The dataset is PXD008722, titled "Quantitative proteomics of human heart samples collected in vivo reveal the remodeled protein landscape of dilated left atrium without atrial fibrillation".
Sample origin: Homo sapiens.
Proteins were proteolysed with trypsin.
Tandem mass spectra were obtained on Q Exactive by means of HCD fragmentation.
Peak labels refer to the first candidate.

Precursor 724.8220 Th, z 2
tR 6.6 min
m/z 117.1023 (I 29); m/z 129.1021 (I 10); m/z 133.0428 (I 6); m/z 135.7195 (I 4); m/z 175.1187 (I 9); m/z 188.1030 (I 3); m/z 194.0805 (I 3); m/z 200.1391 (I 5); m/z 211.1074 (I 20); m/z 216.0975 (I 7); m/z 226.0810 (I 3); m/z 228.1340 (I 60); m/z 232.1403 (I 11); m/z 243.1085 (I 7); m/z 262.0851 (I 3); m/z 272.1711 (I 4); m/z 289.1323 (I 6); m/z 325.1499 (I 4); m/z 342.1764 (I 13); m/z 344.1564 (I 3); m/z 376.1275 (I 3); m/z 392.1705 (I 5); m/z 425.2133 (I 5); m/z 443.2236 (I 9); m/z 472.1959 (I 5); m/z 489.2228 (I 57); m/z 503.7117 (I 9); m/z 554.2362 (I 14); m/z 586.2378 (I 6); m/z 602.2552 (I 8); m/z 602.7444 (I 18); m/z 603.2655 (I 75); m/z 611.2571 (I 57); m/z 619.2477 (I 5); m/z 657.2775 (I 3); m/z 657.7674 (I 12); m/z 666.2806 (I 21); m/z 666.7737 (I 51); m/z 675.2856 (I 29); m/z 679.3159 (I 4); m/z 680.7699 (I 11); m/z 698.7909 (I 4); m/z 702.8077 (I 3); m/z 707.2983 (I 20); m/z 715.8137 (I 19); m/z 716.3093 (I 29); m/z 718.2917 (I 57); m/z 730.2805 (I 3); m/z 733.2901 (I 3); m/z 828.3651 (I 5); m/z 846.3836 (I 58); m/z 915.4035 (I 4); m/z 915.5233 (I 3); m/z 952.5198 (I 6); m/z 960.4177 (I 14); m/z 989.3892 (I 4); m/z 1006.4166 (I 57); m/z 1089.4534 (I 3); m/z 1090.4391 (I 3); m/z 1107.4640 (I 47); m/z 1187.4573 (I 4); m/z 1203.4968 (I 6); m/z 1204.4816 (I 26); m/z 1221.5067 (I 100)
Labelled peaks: [(175.12, "y1 +R"), (232.14, "y2 +G"), (392.17, "y3 +C[Carbamidomethyl]"), (489.22, "y4 +P"), (718.29, "y6 +DN"), (1006.42, "y8 +C[Carbamidomethyl]K"), (503.71, "y8²⁺"), (1107.46, "y9 +T"), (554.24, "y9²⁺"), (1221.51, "y10 +N"), (611.26, "y10²⁺"), (675.29, "y11²⁺ +Q"), (228.13, "b2 +VQ"), (342.18, "b3 +N"), (443.22, "b4 +T"), (846.38, "b7 +C[Carbamidomethyl]KD"), (960.42, "b8 +N"), (472.20, "y4-NH3"), (989.39, "y8-NH3"), (1089.45, "y9-H2O"), (1090.44, "y9-NH3"), (1203.50, "y10-H2O"), (1204.48, "y10-NH3"), (602.26, "y10-H2O²⁺"), (602.74, "y10-NH3²⁺"), (666.28, "y11-H2O²⁺"), (666.77, "y11-NH3²⁺"), (211.11, "b2-NH3"), (325.15, "b3-NH3"), (425.21, "b4-H2O"), (828.37, "b7-H2O"), (200.14, "a2"), (715.81, "parent-H2O²⁺"), (716.31, "parent-NH3²⁺"), (188.10, "internal NT-CO"), (216.10, "internal NT"), (243.11, "internal QN"), (262.09, "internal TC[Carbamidomethyl]"), (289.13, "internal C[Carbamidomethyl]K"), (344.16, "internal QNT"), (376.13, "internal NTC[Carbamidomethyl]"), (133.04, "imm(C(cam))")]
Shortlist:
1. VQNTC[Carbamidomethyl]KDNPC[Carbamidomethyl]GR (0.99)
Modified residues: carbamidomethylation on C5 and carbamidomethylation on C10
Formula: C55H93N21O21S2
Monoisotopic mass: 1447.6296 Da
Error: -0.1 ppm
Cleavages seen: 10 of 11
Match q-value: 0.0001
Source protein: Factor VII-activating protease (HABP2, Q14520)
Residues: 111-122
Observed mass: 1447.629 Da